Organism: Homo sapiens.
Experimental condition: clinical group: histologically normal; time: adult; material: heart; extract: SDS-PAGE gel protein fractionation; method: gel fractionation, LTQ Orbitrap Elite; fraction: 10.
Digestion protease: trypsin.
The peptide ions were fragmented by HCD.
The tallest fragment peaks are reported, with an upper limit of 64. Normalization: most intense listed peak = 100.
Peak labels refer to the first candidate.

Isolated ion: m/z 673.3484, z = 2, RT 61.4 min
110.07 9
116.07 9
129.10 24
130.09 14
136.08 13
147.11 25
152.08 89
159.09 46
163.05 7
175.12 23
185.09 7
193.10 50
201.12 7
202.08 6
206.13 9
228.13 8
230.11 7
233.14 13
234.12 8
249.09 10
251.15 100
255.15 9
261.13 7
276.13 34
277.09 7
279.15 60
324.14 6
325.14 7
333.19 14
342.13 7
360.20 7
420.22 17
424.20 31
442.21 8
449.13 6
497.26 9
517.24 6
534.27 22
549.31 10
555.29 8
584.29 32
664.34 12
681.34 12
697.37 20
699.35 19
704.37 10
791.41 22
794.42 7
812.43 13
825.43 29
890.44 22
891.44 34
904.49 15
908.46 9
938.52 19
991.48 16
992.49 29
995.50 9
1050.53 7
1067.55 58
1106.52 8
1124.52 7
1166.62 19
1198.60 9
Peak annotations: immonium H (110.07) | y1-H2O (129.10) | y1-NH3 (130.09) | immonium Y (136.08) | y1 (147.11) | a1 (152.08) | immonium W (159.09) | int LS (201.12) | int NS (202.08) | int IN (228.13) | a2 (251.15) | b2-H2O (261.13) | b2 (279.15) | y2 (333.19) | y3 (420.22) | b3-H2O (424.20) | b3 (442.21) | y4-NH3 (517.24) | y4 (534.27) | b4 (555.29) | precursor-H2O++ (664.34) | b6-H2O (681.34) | b6 (699.35) | y6 (704.37) | y7 (791.41) | b7-H2O (794.42) | b7 (812.43) | y8 (904.49) | b8-H2O (908.46) | b9-H2O (995.50) | y9-NH3 (1050.53) | y9 (1067.55) | y10 (1166.62)
Proposed sequence: [Acetyl]-HVYLSGINSWK
Match probability: 99%
Runners-up: none in contention
PTMs: acetylation on the N-terminus
Molecular formula: C63H92N16O17
Precursor mass error: -0.3 ppm
Bond coverage: 10 of 10
Protein match: Carnitine O-palmitoyltransferase 1, muscle isoform (CPT1B, Q92523)
Taxon: Homo sapiens
Measured neutral mass: 1344.682 Da
Order not shown by the fragments: none